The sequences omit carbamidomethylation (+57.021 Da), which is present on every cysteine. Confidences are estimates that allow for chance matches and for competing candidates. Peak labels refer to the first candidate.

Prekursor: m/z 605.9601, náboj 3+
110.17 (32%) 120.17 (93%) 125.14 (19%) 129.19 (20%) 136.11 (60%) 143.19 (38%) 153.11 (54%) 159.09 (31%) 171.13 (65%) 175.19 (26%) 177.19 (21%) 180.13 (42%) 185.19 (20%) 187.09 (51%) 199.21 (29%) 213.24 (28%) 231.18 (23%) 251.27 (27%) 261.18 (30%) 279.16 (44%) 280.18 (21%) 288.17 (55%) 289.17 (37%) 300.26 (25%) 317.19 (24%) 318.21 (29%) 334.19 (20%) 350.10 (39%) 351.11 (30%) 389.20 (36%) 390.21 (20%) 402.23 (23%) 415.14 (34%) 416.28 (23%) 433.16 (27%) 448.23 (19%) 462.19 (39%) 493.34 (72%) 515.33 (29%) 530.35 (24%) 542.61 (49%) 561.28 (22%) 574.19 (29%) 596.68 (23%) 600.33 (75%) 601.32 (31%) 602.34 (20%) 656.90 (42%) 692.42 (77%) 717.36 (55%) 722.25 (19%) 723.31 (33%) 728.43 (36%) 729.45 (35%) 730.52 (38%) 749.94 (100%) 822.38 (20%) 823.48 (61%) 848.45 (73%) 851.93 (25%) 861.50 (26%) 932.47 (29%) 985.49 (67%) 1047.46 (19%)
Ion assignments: 175.19: y1+; 289.17: y3+; 402.23: y4+; 515.33: y5+; 717.36: y7+; 848.45: y8+; 985.49: y9+; 493.34: y9++; 542.61: y10++; 656.90: y12++; 692.42: y13++; 462.19: y13+++; 749.94: y14++; 823.48: y15++; 851.93: y16++; 171.13: b2+; 318.21: b3+; 433.16: b4+; 153.11: b2-H2O+; 415.14: b4-H2O+; 143.19: a2+; 110.17: imm(H); 120.17: imm(F)
Sequence: [+42.0106]-AGFDAIDVHMSDLLGGR 80%

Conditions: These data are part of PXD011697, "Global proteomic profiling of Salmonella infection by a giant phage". Recorded for this sample: organism: Salmonella enterica serovar Typhimurium; material: cells; medium: M9CA medium with glucose. The protease here was trypsin. For these measurements the instrument was Orbitrap Fusion Lumos. Expect fragment mass errors of up to 0.5 m/z.